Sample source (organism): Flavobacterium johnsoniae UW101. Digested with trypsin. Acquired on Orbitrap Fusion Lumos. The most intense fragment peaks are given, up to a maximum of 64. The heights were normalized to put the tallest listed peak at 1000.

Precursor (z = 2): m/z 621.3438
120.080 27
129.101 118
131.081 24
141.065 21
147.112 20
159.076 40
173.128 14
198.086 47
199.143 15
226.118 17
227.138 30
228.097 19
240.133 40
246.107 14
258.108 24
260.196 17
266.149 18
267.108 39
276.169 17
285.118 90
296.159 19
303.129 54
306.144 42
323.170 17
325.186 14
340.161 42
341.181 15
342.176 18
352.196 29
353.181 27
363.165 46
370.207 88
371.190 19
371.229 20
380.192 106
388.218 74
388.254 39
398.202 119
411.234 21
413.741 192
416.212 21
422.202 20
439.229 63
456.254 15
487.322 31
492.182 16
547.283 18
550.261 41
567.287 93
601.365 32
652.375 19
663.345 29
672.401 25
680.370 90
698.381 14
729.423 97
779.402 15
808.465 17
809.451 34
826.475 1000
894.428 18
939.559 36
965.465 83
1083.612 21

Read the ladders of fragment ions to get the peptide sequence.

The 2+ precursor ion, m/z 621.3438, has neutral mass 1240.673 Da.

y series, read from the C-terminus, beginning at water plus a proton (19.018):
y1 147.112: +128.094 = K
y2 260.196: +113.084 = L/I
y3 388.254: +128.058 = Q
y4 487.322: +99.068 = V
y5 601.365: +114.043 = N
y6 672.401: +71.036 = A
y7 729.423: +57.022 = G
y8 826.475: +97.052 = P
y9 939.559: +113.084 = L/I
y11 1083.612: +144.053 = perhaps G + S (order unknown)
From the last y ion up to MH+: 158.07 = perhaps A + S, or G + T (order unknown)

Reading from the N-terminal end, the b series starts at a proton (1.007):
b2 159.076: +158.069 = perhaps A + S, or G + T (order unknown)
b4 303.129: +144.053 = perhaps G + S (order unknown)
b5 416.212: +113.083 = L/I

Result: [158.069 Da][144.053 Da]LPGANVQLK, incomplete where a mass is shown. Any L could be I.

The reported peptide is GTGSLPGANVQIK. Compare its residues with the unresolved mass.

GT accounts for the 158.069 gap (calc. 158.069).
GS accounts for the 144.053 gap (calc. 144.053).
Whole peptide: calculated 1240.678 Da, measured 1240.673.

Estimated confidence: 99%
Assignments: y1-H2O+ 129.10 | a2+ 131.08 | b2-H2O+ 141.07 | y1+ 147.11 | b2+ 159.08 | b3-H2O+ 198.09 | internal PGA 226.12 | internal TGS-H2O 228.10 | internal TGS 246.11 | y2+ 260.20 | b4-H2O+ 285.12 | b4+ 303.13 | internal PGAN 340.16 | internal NVQ 342.18 | y3-NH3+ 371.23 | a5+ 388.22 | y3+ 388.25 | b5-H2O+ 398.20 | y8++ 413.74 | b5+ 416.21 | internal PGANV 439.23 | y4+ 487.32 | internal PGANVQ 567.29 | y5+ 601.37 | y6+ 672.40 | y7+ 729.42 | y8-NH3+ 809.45 | y8+ 826.48 | y9+ 939.56 | b11-NH3+ 965.47 | y11+ 1083.61